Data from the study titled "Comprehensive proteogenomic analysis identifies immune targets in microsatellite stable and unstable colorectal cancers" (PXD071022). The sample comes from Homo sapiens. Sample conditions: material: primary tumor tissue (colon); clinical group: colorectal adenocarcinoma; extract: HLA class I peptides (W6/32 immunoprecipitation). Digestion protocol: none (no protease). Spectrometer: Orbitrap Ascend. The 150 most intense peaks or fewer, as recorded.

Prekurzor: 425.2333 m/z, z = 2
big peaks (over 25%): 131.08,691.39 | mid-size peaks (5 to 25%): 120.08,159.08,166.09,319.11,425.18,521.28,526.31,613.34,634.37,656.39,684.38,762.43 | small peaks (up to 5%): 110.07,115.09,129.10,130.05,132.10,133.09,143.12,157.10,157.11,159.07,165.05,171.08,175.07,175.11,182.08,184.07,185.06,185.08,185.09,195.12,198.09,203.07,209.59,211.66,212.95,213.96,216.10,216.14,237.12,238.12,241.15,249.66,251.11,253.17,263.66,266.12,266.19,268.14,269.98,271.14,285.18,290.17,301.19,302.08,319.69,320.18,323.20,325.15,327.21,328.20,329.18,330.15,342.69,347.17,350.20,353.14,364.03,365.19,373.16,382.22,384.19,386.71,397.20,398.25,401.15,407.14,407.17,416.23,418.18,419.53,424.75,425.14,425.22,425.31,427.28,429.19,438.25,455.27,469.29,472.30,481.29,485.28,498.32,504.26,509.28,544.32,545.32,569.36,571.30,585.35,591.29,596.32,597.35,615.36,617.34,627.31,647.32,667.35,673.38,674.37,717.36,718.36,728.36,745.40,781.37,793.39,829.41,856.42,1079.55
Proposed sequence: SAGIRQAF (confidence 99%)
Modifications: none
Precursor error: +1.9 ppm
Intensity explained: 69%
Backbone bonds with an ion: 7 of 7
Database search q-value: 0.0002
Taxon: Homo sapiens
Residues the ladder does not order: none
Interpreted peaks: y1 (166.09); y2 (237.12); y4 (521.28); y5 (634.37); y6 (691.39); y7 (762.43); b2 (159.08); b3 (216.10); b4 (329.18); b5 (485.28); b6 (613.34); b7 (684.38); b7^2+ (342.69); y3-H2O (347.17); y4-NH3 (504.26); y5-NH3 (617.34); y6-NH3 (674.37); y7-NH3 (745.40); b3-H2O (198.09); b7-NH3 (667.35); a2 (131.08); a4 (301.19); a6 (585.35); precursor-H2O^2+ (416.23); int GIR (327.21); int IRQ (398.25); int GIRQ (455.27); int IRQA (469.29); imm(F) (120.08); y2 isotope (238.12)